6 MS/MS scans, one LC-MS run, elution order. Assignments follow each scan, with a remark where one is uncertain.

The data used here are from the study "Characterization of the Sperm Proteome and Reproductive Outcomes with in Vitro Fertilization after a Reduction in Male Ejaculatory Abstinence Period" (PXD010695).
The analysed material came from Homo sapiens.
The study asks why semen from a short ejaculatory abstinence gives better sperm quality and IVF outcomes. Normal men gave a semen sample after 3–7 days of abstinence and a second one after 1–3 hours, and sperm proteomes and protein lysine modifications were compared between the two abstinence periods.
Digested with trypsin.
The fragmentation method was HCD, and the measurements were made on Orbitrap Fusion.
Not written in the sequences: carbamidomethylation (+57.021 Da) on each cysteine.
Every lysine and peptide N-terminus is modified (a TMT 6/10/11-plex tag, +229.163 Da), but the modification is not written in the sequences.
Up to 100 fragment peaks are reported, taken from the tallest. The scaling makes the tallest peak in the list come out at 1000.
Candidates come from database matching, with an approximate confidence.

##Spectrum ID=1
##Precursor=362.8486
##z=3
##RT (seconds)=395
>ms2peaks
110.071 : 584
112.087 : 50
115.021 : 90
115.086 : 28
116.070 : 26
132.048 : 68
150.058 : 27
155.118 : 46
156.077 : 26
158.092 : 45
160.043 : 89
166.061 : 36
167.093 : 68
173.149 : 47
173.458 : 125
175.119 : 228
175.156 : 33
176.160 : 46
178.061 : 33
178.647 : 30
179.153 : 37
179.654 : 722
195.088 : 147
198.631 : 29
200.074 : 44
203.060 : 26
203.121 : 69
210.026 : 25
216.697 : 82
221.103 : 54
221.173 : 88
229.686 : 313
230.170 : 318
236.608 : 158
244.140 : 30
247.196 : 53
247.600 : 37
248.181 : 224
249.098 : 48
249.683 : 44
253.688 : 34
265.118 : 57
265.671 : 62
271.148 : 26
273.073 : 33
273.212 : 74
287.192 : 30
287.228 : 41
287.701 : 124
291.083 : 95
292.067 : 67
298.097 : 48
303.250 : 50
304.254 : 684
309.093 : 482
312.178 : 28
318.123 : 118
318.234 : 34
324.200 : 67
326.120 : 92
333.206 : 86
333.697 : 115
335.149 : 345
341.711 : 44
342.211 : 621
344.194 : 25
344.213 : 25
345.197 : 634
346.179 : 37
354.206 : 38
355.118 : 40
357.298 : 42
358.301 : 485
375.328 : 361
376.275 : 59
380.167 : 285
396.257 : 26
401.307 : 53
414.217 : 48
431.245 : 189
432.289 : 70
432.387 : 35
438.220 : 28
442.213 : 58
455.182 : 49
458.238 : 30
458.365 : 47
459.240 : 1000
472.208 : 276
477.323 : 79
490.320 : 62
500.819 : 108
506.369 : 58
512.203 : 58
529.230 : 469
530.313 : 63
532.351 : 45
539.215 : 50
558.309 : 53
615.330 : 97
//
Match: N[Deamidated]NVGHCR (high); else NN[Deamidated]VGHCR (very low)
Molecular formula: C40[13C]4H72N15[15N]O14S; Mass error: +0.0 ppm; Bond coverage: 6 of 6; Order taken from the database: none
Peaks accounted for under the best match: 459.240 is b2, 345.197 is b1, 110.071 is imm. H, 529.230 is y4, 335.149 is y2, 230.170 is cleaved tag, 472.208 is y3, 175.119 is y1, 431.245 is a2, 236.608 is y3^2, 318.123 is y2-17, 615.330 is b4, 530.313 is a3, 442.213 is b2-17, 512.203 is y4-17, 265.118 is y4^2, 558.309 is b3, 112.087 is imm. R-17, 455.182 is y3-17, 158.092 is y1-17, 355.118 is GHC internal

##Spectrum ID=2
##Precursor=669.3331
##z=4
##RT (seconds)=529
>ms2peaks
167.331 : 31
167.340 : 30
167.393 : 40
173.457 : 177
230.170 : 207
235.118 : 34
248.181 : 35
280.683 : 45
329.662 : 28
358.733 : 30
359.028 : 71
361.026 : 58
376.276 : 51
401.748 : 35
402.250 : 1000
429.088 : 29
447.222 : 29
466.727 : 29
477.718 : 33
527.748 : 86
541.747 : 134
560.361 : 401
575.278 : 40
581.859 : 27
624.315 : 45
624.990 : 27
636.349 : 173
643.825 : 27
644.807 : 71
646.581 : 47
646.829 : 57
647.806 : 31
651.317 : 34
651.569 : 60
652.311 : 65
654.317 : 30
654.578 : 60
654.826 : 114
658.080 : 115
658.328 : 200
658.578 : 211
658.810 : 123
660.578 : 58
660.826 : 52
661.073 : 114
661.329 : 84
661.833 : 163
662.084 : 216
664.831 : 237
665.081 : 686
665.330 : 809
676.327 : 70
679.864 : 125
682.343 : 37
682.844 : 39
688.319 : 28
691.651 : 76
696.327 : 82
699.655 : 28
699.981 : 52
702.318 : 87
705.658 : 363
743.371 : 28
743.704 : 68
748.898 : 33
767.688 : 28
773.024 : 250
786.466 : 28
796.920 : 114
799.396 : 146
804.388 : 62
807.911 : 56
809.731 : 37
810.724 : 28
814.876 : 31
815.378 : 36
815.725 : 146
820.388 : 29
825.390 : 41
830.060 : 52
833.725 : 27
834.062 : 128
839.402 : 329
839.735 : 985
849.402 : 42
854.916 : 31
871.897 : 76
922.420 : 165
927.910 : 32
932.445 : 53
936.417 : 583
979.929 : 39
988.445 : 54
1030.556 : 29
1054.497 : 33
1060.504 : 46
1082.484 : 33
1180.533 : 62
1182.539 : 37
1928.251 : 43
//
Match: no confident match

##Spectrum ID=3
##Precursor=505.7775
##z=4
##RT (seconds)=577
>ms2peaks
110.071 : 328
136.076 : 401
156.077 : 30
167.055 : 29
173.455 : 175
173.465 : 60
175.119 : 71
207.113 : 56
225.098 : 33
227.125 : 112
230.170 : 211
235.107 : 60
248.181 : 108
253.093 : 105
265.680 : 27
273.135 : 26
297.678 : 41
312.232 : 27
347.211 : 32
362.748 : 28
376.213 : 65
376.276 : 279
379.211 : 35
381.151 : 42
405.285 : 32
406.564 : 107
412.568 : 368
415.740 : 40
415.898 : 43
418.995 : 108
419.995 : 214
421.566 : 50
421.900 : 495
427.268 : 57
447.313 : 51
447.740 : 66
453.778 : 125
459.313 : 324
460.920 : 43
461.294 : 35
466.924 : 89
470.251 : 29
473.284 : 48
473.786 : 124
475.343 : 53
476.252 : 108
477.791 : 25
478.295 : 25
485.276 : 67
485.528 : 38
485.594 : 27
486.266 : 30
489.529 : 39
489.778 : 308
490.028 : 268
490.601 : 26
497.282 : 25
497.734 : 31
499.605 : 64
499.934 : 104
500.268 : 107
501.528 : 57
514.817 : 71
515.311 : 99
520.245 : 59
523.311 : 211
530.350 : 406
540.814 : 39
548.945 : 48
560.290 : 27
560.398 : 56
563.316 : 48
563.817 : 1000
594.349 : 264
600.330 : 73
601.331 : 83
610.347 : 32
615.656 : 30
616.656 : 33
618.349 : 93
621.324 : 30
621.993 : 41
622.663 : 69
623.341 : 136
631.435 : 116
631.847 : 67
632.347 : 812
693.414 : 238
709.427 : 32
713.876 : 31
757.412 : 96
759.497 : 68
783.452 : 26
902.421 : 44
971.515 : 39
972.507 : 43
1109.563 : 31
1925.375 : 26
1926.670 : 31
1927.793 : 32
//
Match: HKETGN[Deamidated]HYAM[Oxidation]K (high)
Molecular formula: C80[13C]12H145N20[15N]3O25S; Mass error: -0.4 ppm; Bond coverage: 8 of 10; Order taken from the database: H1-K2, G5-N6
Peaks accounted for: 563.817 is b6^2, 632.347 is b7^2, 421.900 is b7^3, 530.350 is y3-64, 136.076 is imm. Y, 110.071 is imm. H, 459.313 is y2-64, 489.778 is prec-64^4, 376.276 is y1, 490.028 is prec-64^4 13C, 594.349 is y3, 693.414 is y4-64, 523.311 is y2, 230.170 is cleaved tag, 623.341 is b7-18^2, 476.252 is b8^3, 500.268 is b9^3 13C, 253.093 is N[Deamidated]H internal, 499.934 is b9^3, 757.412 is y4, 447.740 is y5^2, 376.213 is b6^3, 235.107 is YA internal, 427.268 is b3^2, 207.113 is YA-28 internal, 548.945 is b10^3, 297.678 is y3^2, 415.740 is y5-64^2, 379.211 is y4^2, 225.098 is N[Deamidated]H-28 internal, 347.211 is y4-64^2, 713.876 is b8^2, 362.748 is b2^2, 265.680 is y3-64^2, 478.295 is b4^2 13C, 477.791 is b4^2

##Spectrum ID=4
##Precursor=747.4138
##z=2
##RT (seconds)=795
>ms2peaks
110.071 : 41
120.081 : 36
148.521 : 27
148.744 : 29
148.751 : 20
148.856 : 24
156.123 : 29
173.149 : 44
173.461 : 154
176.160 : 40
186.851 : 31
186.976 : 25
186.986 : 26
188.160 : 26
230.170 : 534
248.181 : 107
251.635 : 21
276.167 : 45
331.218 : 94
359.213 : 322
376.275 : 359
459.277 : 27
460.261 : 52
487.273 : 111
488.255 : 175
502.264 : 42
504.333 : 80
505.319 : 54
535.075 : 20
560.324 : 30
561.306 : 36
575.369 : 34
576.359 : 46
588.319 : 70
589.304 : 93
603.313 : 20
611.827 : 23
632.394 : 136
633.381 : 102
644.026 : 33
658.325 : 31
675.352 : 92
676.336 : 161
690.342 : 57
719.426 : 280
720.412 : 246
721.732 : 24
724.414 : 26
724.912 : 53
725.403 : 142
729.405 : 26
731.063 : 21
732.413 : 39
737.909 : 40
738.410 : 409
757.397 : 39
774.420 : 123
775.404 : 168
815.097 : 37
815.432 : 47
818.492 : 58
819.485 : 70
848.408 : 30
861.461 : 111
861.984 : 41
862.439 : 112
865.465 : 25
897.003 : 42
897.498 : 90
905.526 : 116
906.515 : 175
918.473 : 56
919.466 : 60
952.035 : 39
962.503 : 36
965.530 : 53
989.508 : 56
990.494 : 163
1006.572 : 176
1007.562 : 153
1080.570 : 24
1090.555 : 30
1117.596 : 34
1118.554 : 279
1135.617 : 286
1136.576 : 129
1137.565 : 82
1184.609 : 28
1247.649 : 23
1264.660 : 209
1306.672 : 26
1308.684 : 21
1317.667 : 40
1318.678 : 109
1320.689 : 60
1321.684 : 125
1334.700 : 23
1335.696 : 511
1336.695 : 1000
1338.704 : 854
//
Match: EQ[Deamidated]TSVSGAQK (very high)
Molecular formula: C57[13C]8H110N14[15N]2O23; Mass error: -0.6 ppm; Bond coverage: 9 of 9; Order taken from the database: none
Peaks accounted for: 230.170 is cleaved tag, 738.410 is prec-18^2, 376.275 is y1, 359.213 is b1, 1135.617 is y9, 719.426 is y5, 1118.554 is b9, 1006.572 is y8, 488.255 is b2, 775.404 is b5, 990.494 is b8, 676.336 is b4, 632.394 is y4, 905.526 is y7, 862.439 is b6, 331.218 is a1, 589.304 is b3, 504.333 is y2, 919.466 is b7, 818.492 is y6, 460.261 is a2, 757.397 is b5-18, 561.306 is a3, 962.503 is a8, 575.369 is y3, 1117.596 is y9-18, 658.325 is b4-18, 1090.555 is a9

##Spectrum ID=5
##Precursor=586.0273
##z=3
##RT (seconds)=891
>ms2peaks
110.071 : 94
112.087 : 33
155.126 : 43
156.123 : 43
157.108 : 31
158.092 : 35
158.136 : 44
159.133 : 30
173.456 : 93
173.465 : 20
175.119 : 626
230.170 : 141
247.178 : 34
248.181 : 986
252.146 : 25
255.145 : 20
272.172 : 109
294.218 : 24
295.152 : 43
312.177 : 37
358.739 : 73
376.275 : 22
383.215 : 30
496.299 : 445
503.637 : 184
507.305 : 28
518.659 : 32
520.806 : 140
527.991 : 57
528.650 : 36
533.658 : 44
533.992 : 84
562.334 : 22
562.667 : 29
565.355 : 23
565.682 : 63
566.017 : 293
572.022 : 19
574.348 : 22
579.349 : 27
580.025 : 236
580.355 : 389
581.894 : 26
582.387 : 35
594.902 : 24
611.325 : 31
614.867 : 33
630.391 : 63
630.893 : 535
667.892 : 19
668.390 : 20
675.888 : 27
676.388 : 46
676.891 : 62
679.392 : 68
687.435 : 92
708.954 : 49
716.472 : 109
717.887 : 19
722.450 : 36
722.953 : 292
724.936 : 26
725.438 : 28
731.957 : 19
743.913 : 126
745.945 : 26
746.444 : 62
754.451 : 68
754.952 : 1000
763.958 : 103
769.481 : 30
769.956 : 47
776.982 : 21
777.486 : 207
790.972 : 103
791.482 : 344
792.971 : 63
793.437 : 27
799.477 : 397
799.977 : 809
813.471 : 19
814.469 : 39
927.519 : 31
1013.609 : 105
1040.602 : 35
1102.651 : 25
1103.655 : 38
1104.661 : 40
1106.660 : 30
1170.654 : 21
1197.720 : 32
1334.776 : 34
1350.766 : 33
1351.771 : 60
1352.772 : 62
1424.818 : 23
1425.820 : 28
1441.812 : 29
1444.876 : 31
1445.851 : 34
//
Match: no reliable match

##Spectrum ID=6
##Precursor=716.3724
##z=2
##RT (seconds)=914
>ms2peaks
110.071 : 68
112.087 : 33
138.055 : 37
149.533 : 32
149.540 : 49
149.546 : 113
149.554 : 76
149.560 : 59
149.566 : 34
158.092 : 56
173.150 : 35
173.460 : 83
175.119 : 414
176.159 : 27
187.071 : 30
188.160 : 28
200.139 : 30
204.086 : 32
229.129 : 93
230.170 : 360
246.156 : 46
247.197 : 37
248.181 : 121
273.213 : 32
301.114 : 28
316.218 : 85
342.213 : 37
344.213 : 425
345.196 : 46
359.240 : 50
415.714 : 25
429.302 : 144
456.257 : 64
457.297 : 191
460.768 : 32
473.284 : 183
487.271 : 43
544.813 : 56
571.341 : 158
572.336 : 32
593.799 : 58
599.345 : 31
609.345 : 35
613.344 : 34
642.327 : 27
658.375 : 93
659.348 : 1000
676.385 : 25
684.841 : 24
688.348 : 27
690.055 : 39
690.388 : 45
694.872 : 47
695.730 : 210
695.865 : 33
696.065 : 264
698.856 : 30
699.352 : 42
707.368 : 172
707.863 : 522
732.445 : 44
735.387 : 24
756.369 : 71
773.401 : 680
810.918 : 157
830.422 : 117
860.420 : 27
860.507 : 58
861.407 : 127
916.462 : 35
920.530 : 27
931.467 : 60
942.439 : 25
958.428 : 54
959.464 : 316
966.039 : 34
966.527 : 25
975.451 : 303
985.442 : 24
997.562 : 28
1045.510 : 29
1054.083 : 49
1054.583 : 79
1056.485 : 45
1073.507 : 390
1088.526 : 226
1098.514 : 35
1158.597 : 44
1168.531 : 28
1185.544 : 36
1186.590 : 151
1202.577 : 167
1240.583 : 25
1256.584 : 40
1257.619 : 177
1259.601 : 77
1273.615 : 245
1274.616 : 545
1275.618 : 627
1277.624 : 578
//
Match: NINSN[Deamidated]GENLAR (very high)
Molecular formula: C55[13C]4H99N18[15N]O22; Mass error: -1.0 ppm; Bond coverage: 10 of 10; Order taken from the database: none
Peaks accounted for: 659.348 is y6, 773.401 is b5, 707.863 is prec-17^2, 344.213 is b1, 175.119 is y1, 1073.507 is b8, 230.170 is cleaved tag, 959.464 is b7, 975.451 is y9, 1088.526 is y10, 457.297 is b2, 473.284 is y4, 1257.619 is b10, 707.368 is prec-18^2, 571.341 is b3, 1186.590 is b9, 429.302 is a2, 861.407 is y8, 830.422 is b6, 658.375 is b4, 229.129 is y2-17, 316.218 is a1, 756.369 is b5-17, 456.257 is y4-17, 931.467 is a7, 158.092 is y1-17, 958.428 is y9-17, 359.240 is y3, 246.156 is y2, 1056.485 is b8-17, 1158.597 is a9, 342.213 is y3-17, 112.087 is imm. R-17, 187.071 is GE internal, 1045.510 is a8, 301.114 is GEN internal, 642.327 is y6-17, 942.439 is b7-17